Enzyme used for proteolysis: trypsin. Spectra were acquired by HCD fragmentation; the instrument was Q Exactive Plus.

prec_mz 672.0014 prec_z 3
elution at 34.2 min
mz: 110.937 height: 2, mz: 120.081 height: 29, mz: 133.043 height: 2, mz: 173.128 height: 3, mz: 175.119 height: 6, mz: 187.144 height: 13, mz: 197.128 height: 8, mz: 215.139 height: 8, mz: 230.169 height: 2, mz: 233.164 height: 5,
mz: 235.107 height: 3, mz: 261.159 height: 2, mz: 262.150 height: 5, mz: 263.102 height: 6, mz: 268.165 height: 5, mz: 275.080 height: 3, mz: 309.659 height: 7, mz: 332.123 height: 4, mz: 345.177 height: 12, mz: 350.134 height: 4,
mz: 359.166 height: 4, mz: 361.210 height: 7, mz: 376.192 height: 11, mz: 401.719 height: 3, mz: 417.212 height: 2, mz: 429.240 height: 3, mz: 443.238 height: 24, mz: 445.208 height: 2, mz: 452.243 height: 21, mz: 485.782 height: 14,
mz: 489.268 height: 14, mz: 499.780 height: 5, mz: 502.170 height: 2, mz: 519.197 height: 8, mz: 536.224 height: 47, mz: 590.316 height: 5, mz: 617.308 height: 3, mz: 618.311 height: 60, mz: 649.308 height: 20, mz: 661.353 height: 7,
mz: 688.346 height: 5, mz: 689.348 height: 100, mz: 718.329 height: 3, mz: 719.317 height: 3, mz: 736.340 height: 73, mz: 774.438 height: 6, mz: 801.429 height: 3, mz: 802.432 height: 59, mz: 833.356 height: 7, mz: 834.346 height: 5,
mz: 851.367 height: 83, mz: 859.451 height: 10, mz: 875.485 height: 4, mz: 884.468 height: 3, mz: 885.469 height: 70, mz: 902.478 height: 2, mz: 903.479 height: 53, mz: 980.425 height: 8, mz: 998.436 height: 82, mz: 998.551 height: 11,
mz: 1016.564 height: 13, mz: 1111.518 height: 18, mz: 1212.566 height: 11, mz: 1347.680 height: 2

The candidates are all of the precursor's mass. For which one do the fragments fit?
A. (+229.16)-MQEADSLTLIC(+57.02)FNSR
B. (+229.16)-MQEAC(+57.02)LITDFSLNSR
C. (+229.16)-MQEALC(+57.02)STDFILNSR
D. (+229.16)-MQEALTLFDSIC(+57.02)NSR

It's D: (+229.16)-MQEALTLFDSIC(+57.02)NSR. The number of matched b and y ions is 7 for A, 7 for B, 9 for C and 17 for D.

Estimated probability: 99%
Peak identities: imm(F) at 120.081 | imm(C(cam)) at 133.043 | y1 at 175.119 | int. LT-CO at 187.144 | int. LT-H2O at 197.128 | int. LT at 215.139 | tag ion at 230.169 | int. LF-CO at 233.164 | int. FD-CO at 235.107 | int. LF at 261.159 | y2 at 262.150 | int. FD at 263.102 | int. C(+57.02)N at 275.080 | int. FDS-H2O at 332.123 | int. FDS at 350.134 | y3-NH3 at 359.166 | b1 at 361.210 | y3 at 376.192 | b2 at 489.268 | y4-NH3 at 519.197 | y4 at 536.224 | a3 at 590.316 | b3 at 618.311 | y5 at 649.308 | a4 at 661.353 | b4 at 689.348 | y6-H2O at 718.329 | y6-NH3 at 719.317 | y6 at 736.340 | a5 at 774.438 | b5 at 802.432 | y7-H2O at 833.356 | y7-NH3 at 834.346 | y7 at 851.367 | a6 at 875.485 | b6-H2O at 885.469 | b6 at 903.479 | y8-H2O at 980.425 | y8 at 998.436 | b7-H2O at 998.551 | b7 at 1016.564 | y9 at 1111.518 | y10 at 1212.566 | b10-H2O at 1347.680